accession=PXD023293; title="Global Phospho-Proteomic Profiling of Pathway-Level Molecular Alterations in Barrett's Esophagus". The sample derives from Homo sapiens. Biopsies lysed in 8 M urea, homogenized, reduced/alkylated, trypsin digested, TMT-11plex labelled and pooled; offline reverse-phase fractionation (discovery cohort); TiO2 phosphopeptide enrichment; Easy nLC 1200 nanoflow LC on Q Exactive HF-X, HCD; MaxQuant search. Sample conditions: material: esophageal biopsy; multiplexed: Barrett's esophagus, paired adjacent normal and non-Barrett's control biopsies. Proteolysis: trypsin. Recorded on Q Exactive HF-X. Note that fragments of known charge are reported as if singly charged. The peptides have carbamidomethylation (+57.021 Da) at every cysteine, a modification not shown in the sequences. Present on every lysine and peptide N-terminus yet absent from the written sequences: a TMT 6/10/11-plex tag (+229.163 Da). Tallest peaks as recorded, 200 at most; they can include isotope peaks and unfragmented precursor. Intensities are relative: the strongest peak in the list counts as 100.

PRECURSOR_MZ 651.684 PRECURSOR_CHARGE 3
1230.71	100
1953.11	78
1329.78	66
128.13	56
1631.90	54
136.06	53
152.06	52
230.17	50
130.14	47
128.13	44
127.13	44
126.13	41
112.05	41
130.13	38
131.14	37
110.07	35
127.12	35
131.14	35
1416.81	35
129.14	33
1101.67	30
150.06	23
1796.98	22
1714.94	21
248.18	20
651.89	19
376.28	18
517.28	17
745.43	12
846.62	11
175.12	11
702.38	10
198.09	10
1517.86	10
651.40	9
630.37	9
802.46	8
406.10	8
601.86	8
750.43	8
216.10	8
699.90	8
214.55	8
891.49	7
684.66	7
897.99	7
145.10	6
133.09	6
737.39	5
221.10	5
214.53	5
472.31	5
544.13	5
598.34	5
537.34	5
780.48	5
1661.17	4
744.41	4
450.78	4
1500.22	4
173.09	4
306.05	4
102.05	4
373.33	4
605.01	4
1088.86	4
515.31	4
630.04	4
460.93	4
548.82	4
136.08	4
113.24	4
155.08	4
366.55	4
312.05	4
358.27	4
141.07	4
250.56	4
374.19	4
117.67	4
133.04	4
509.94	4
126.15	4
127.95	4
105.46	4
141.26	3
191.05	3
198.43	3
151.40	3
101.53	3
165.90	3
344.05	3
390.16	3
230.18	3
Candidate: SAELNKEVSTNTAM, high
Modified residues: only the fixed ones | Monoisotopic mass: 1952.0290 Da | Matched intensity: 57% | Backbone bonds with an ion: 11 of 13 | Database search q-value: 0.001 | From protein: Keratin, type I cytoskeletal 13 (KRT13, P13646) | Protein positions: 300-313 | Precursor neutral mass: 1952.030 Da | Termini: one end was not made by the enzyme | Order not fixed by the main ion series: S1-E3
Annotation: y1 (150.06) | y2 (221.10) | b3 (517.28) | b4 (630.37) | b5 (744.41) | b6 (1101.67) | b7 (1230.71) | b8 (1329.78) | b9 (1416.81) | b10 (1517.86) | b11 (1631.90) | b9-H2O++ (699.90) | b10-H2O++ (750.43) | b12-H2O (1714.94) | E immonium (102.05) | cleaved tag (230.17) | tag reporter (126.13) | tag reporter (127.12) | tag reporter (127.13) | tag reporter (128.13) | tag reporter (128.13) | tag reporter (129.14) | tag reporter (130.13) | tag reporter (130.14) | tag reporter (131.14) | tag reporter (131.14)